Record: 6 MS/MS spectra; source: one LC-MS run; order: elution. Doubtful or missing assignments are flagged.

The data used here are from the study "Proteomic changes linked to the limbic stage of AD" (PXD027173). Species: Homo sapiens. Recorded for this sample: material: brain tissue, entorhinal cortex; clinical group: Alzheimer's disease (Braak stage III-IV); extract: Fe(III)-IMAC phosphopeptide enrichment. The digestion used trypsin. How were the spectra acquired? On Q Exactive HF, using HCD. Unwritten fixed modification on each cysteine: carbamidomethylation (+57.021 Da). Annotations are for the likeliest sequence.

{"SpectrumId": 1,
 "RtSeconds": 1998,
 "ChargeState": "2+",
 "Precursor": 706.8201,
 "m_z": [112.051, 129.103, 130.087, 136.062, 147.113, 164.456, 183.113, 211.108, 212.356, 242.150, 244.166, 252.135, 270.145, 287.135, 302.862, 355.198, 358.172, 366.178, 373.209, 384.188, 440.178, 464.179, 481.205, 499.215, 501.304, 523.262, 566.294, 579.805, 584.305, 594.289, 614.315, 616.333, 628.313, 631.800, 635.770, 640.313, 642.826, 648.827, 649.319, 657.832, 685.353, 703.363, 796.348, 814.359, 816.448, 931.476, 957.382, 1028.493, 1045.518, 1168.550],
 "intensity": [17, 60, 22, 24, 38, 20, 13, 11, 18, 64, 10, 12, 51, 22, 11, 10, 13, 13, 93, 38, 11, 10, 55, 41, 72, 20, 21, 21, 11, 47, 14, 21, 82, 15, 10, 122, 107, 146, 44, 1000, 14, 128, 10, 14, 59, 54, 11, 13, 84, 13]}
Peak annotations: 129.103 (y1-H2O+), 130.087 (y1-NH3+), 147.113 (y1+), 270.145 (b3-H3PO4+), 355.198 (y3-H2O+), 373.209 (y3+), 384.188 (b4-H3PO4+), 499.215 (b5-H3PO4+), 501.304 (y4+), 523.262 (y9++), 579.805 (y10++), 614.315 (y11-H3PO4++), 616.333 (y5+), 657.832 (parent-H3PO4++), 685.353 (y6-H2O+), 703.363 (y6+), 814.359 (b8-H3PO4+), 816.448 (y7+), 931.476 (y8+), 1028.493 (y9-NH3+), 1045.518 (y9+), 1168.550 (b11-H3PO4+)
Rank 1: SS(ph)LNDISDKPEK, 85%; alternatively S(ph)SLNDISDKPEK, 15%
Too few site-determining ions to place the modification firmly.
Mods: phosphorylation on S2
Share of listed intensity explained: 66%
Cleavages seen: 9 of 11
Protein: Electrogenic sodium bicarbonate cotransporter 1 (SLC4A4, Q9Y6R1)
Species: Homo sapiens
Measured neutral mass: 1411.626 Da

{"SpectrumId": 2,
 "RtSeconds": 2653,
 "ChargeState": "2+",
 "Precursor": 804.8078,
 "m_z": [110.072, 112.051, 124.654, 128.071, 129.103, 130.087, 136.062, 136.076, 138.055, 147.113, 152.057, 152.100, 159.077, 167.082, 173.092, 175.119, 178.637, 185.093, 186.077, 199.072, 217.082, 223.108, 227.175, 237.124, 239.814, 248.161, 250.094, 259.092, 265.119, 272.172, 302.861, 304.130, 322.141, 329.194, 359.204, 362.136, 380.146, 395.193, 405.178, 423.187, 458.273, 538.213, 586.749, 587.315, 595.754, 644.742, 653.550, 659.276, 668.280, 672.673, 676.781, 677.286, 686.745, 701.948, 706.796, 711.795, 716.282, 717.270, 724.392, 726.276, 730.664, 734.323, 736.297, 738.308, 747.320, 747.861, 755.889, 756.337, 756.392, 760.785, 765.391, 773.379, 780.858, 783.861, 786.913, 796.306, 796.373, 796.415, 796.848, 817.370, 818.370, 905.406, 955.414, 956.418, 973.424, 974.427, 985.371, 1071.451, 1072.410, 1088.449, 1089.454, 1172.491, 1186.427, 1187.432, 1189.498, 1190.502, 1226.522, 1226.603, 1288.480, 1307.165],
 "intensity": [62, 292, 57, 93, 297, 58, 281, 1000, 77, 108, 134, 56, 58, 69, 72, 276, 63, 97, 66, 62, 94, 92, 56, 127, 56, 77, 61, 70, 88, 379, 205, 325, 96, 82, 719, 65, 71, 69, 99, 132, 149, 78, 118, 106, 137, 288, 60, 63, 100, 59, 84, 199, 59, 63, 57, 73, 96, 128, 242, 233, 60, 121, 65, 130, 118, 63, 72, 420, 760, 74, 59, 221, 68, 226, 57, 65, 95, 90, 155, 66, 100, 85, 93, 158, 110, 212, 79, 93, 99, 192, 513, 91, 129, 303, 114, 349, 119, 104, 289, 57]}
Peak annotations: 136.076 (immonium Y), 159.077 (b2+), 175.119 (y1+), 272.172 (y2+), 304.130 (b3-H2O+), 322.141 (b3+), 359.204 (y3+), 362.136 (int(YTD-H2O)), 380.146 (int(YTD)), 395.193 (a4+), 405.178 (b4-H2O+), 423.187 (b4+), 458.273 (y4+), 538.213 (b5+), 587.315 (y5+), 676.781 (y12-H3PO4++), 817.370 (y7+), 973.424 (y9-H3PO4+), 1088.449 (y10-H3PO4+), 1186.427 (y10+), 1189.498 (y11-H3PO4+)
Rank 1: ASYTDS(ph)SDDEVSPR, 60%; alternatively ASYTDSS(ph)DDEVSPR, 40%
Too few site-determining ions to place the modification firmly.
Protein: S-adenosylhomocysteine hydrolase-like protein 1 (AHCYL1, O43865)
Species: Homo sapiens
Measured neutral mass: 1607.601 Da

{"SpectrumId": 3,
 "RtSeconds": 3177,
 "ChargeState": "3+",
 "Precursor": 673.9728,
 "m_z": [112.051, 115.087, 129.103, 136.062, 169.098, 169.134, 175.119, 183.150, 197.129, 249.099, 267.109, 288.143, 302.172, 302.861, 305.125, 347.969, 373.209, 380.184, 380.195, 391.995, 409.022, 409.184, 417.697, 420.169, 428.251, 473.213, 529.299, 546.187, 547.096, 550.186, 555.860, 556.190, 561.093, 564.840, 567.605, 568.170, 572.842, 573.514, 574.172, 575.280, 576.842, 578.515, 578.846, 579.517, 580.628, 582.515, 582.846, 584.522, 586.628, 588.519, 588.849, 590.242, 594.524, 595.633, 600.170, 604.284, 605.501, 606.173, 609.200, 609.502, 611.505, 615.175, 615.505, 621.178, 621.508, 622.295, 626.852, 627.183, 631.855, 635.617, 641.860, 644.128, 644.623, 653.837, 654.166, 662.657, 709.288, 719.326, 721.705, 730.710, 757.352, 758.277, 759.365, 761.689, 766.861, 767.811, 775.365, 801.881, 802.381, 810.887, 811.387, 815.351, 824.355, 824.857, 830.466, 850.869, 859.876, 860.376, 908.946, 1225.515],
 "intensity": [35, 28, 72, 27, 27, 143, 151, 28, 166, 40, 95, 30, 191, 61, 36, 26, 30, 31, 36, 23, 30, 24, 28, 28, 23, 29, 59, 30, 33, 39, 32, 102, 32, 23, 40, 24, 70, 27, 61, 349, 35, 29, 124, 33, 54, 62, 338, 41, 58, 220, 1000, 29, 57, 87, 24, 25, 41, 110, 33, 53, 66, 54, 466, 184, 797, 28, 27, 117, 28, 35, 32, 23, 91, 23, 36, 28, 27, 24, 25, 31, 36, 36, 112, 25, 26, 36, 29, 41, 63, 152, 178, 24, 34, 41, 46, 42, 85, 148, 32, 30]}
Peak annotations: 249.099 (b2-H2O+), 267.109 (b2+), 302.172 (y3+), 373.209 (y4+), 380.195 (b3+), 604.284 (b5-H2O+), 622.295 (b5+), 767.811 (b13++), 775.365 (b14-H3PO4++), 810.887 (b15-H3PO4++), 811.387 (b15-H3PO4++ isotope), 815.351 (b14-H2O++), 824.355 (b14++), 824.857 (b14++ isotope), 830.466 (y8+), 850.869 (b15-H2O++), 859.876 (b15++), 860.376 (b15++ isotope), 908.946 (b17-H3PO4++)
Rank 1: EHLNQGSS(ph)QETDKLAPVS, 45%; alternatively EHLNQGS(ph)SQETDKLAPVS, 45%
Too few site-determining ions to place the modification firmly.
Protein: Secretogranin-2 (SCG2, P13521)
Species: Homo sapiens
Measured neutral mass: 2018.897 Da

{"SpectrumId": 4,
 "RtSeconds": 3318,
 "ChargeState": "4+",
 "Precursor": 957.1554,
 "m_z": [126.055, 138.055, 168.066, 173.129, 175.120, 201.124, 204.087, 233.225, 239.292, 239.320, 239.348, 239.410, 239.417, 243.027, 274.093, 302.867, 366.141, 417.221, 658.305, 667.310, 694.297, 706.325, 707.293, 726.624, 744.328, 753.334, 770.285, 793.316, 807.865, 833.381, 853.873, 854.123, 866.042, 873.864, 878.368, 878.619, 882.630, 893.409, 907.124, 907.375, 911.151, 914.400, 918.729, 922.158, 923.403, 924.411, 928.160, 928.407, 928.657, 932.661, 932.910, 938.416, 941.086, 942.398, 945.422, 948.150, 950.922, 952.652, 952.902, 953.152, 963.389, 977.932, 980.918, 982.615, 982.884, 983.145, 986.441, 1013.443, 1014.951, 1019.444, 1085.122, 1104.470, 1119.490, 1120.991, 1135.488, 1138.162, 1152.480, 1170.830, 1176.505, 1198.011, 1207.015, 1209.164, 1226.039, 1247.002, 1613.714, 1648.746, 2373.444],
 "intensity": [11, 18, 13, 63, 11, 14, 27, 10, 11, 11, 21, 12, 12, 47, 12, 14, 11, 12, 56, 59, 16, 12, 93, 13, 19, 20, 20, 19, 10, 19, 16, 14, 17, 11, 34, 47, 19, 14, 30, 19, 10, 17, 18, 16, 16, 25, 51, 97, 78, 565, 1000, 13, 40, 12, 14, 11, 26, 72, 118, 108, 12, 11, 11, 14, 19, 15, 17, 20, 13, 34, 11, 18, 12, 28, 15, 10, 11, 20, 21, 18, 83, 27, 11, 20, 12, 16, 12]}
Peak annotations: 173.129 (a2+), 175.120 (y1+), 201.124 (b2+), 417.221 (y4+), 658.305 (y12-H3PO4++), 707.293 (y12++), 726.624 (y20+++), 744.328 (y14-H3PO4++), 770.285 (y7+), 793.316 (y14++), 914.400 (y18-H3PO4++), 952.652 (parent-NH3++++), 952.902 (parent-NH3++++ isotope), 953.152 (parent-NH3++++ 2nd isotope), 963.389 (y18++), 1198.011 (b24-NH3++)
Rank 1: SLDGAEFSRPASVSENHDAGPDGDKRDEDGES(ph)GGQR selected as M+1, 60%
Measured neutral mass: 3824.592 Da (M+1 peak)

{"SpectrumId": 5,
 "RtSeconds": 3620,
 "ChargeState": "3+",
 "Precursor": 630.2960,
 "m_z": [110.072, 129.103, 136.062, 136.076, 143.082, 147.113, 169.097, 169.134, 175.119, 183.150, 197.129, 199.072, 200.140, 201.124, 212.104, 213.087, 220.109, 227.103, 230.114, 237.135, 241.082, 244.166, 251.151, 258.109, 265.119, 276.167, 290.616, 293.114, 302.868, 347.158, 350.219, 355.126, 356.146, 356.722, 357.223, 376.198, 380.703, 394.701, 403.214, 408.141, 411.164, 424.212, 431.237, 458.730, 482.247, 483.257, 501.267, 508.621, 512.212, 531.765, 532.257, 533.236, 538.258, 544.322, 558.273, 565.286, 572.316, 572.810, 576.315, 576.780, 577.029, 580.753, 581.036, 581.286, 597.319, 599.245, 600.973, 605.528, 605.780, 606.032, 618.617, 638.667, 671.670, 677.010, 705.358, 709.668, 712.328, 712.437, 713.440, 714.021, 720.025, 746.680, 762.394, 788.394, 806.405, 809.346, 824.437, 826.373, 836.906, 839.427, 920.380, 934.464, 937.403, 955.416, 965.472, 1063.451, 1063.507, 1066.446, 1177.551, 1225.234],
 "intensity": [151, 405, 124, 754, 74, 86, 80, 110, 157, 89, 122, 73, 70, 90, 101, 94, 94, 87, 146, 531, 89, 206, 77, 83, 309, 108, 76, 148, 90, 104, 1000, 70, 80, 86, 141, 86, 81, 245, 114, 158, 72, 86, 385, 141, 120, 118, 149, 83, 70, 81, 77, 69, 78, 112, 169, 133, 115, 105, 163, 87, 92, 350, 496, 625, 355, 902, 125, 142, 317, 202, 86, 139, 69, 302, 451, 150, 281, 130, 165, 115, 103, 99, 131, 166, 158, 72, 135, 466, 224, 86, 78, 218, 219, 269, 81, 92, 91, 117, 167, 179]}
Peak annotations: 110.072 (immonium H), 129.103 (y1-H2O+), 147.113 (y1+), 237.135 (b2+), 244.166 (y2+), 350.219 (b3+), 356.146 (int(PEE)), 394.701 (b7-H2O++), 411.164 (y3+), 458.730 (b8-H2O++), 501.267 (y5-H3PO4+), 512.212 (y4+), 532.257 (b9++), 533.236 (y9-H2O++), 576.315 (b5+), 599.245 (y5+), 705.358 (b6+), 712.328 (y6+), 788.394 (b7-H2O+), 806.405 (b7+), 809.346 (y7-NH3+), 826.373 (y7+), 934.464 (b8+), 937.403 (y8-H2O+), 955.416 (y8+), 1063.507 (b9+), 1066.446 (y9-NH3+), 1177.551 (b10+)
Rank 1: VHIPEETQENISTS(ph)PK, 98%
Mods: phosphorylation on S14
Share of listed intensity explained: 39%
Cleavages seen: 13 of 15
Protein: Phospholipid phosphatase-related protein type 4 (PLPPR4, Q7Z2D5)
Species: Homo sapiens
Measured neutral mass: 1887.866 Da

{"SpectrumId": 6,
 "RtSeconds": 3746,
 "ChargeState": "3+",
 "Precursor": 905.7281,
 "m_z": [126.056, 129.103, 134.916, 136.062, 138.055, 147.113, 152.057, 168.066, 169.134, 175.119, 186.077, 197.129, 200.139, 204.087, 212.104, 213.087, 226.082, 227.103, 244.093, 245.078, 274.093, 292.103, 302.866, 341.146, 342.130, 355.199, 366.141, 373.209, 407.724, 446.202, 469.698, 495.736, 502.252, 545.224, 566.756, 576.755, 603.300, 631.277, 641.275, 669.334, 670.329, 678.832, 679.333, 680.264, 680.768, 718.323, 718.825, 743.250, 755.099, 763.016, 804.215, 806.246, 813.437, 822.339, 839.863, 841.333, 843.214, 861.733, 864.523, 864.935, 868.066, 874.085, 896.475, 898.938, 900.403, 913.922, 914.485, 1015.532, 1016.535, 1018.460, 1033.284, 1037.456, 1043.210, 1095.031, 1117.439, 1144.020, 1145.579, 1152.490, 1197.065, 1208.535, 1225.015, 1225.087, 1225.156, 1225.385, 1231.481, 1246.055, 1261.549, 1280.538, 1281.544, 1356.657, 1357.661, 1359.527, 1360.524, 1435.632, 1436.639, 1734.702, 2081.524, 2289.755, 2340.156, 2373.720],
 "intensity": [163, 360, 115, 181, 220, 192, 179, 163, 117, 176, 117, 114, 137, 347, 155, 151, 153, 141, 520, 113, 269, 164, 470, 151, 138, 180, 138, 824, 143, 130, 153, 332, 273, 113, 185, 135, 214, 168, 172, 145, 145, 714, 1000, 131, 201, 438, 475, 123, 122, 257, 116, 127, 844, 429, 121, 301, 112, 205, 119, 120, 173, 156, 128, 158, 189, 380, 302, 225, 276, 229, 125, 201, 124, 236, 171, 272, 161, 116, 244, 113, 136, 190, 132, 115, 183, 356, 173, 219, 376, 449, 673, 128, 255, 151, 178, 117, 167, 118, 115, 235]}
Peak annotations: 129.103 (y1-H2O+), 147.113 (y1+), 341.146 (int(NEP)), 355.199 (y3-H2O+), 373.209 (y3+), 502.252 (y4+), 566.756 (b11-H3PO4++), 603.300 (y5+), 631.277 (b12-H3PO4++), 669.334 (y12-H2O++), 680.264 (b12++), 680.768 (b12++ isotope), 813.437 (y7+), 822.339 (b8-H3PO4+), 841.333 (b15-H2O++), 896.475 (y8-H2O+), 914.485 (y8+), 1015.532 (y9+), 1016.535 (y9+ isotope), 1018.460 (b10-H3PO4+), 1261.549 (b12-H3PO4+), 1359.527 (b12+), 1360.524 (b12+ isotope)
Rank 1: VTNHEDGS(ph)PVNEPNETTPLTEPEK selected as M+1, 50%; alternatively VTN(deam)HEDGSPVNEPNET(ph)TPLTEPEK, 30%; alternatively VT(ph)NHEDGSPVNEPNETTPLTEPEK selected as M+1, 10%
Protein: Neural cell adhesion molecule 2 (NCAM2, O15394)
Species: Homo sapiens
Measured neutral mass: 2714.162 Da (M+1 peak)